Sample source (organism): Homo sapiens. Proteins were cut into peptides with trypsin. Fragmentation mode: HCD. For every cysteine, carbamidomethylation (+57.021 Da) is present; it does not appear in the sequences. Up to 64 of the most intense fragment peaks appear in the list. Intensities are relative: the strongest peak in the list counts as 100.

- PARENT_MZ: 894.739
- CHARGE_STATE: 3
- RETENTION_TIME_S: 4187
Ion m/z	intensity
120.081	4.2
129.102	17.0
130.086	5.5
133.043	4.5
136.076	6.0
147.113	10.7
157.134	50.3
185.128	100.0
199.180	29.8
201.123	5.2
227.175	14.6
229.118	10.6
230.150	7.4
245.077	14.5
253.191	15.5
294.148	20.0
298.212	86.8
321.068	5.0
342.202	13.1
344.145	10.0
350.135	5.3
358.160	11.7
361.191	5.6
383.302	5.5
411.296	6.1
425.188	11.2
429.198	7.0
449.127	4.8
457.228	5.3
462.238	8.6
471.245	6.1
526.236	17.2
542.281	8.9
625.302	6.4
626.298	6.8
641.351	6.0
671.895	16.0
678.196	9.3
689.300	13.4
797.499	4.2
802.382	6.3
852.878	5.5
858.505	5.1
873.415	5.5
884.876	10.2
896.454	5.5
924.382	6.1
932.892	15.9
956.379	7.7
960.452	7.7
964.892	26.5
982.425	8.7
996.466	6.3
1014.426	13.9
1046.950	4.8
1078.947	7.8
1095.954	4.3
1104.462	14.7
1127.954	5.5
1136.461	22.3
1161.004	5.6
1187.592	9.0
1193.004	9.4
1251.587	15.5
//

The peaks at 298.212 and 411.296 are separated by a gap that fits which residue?
Delta = 113.084; match: leucine or isoleucine (L/I) (residue mass 113.084).

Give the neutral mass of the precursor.
2681.195 Da, from (m/z − 1.00728) × 3.

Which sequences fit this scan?
* ALLIDEVCCQNDGPHSALYTMM(ox)K (95%)

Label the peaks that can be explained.
b2 at 185.128; b3 at 298.212; a2 at 157.134; int(LL-CO) at 199.180; y16^2 at 964.892; y19^2 at 1136.461; y2 at 294.148; y4 at 526.236; y1-H2O at 129.102; y16-CH4SO^2 at 932.892; y11 at 1251.587; y19-CH4SO^2 at 1104.462; int(LL) at 227.175; int(DE) at 245.077; y17^2 at 1014.426; y5 at 689.300; int(LID) at 342.202; int(IDE) at 358.160; y3 at 425.188; y1 at 147.113; int(ID) at 229.118; y15^2 at 884.876; int(DEV) at 344.145; y20^2 at 1193.004; y11-CH4SO at 1187.592; y17-CH4SO^2 at 982.425; y4-CH4SO at 462.238; y18^2 at 1078.947; y16-NH3^2 at 956.379; y8 at 960.452; y2-CH4SO at 230.150; y11^2 at 626.298; y5-CH4SO at 625.302; y6 at 802.382; int(LIDE) at 471.245; b4 at 411.296; Imm-Y at 136.076; y20-CH4SO^2 at 1161.004; y3-CH4SO at 361.191; b15-H2O^2 at 852.878; y7 at 873.415; y19-NH3^2 at 1127.954; y1-NH3 at 130.086; a4 at 383.302; b8-H2O at 896.454; int(IDEV) at 457.228; int(ID-CO) at 201.123; int(CC) at 321.068; int(CCQ) at 449.127; y18-CH4SO^2 at 1046.950; Imm-C(cam) at 133.043

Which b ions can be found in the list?
b2, b3 and b4.